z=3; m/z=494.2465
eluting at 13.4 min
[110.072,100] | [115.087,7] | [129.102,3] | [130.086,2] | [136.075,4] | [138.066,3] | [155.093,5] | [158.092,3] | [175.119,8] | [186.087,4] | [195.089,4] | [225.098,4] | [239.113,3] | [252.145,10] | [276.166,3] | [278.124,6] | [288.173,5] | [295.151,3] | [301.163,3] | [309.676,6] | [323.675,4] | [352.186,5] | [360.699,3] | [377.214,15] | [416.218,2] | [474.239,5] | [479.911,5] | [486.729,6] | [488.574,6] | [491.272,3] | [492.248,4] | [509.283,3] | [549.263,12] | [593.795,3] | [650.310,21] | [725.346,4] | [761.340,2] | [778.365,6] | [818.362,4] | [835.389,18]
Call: HR[+0.9840]ITHGQTGDTTR, probable
Mods: citrullination on R2
Elemental formula: C59H97N23O22
Backbone bonds with an ion: 9 of 12
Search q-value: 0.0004
Source protein: Filaggrin-2 (FLG2, Q5D862)
Taxon: Homo sapiens
Ions assigned: 110.072 is H immonium, 650.310 is y(6), 835.389 is y(8), 377.214 is y(3), 549.263 is y(5), 175.119 is y(1), 778.365 is y(7), 486.729 is y(9)++, 278.124 is b(2)-NH3, 488.574 is precursor-NH3+++, 352.186 is b(6)++, 195.089 is HG internal, 186.087 is GQ internal, 323.675 is b(5)++, 818.362 is y(8)-NH3, 295.151 is b(2), 158.092 is y(1)-NH3, 593.795 is y(11)++, 491.272 is b(4)-H2O, 509.283 is b(4), 239.113 is TH internal, 276.166 is y(2), 761.340 is y(7)-NH3, 416.218 is b(7)++

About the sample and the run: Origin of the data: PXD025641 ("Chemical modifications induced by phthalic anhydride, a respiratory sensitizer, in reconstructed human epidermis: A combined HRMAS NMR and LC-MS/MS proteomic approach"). Sample from Homo sapiens. The sample: material: reconstructed human epidermis; treatment: phthalic anhydride (13C). Proteolysis: trypsin. MS/MS acquired on Q Exactive HF.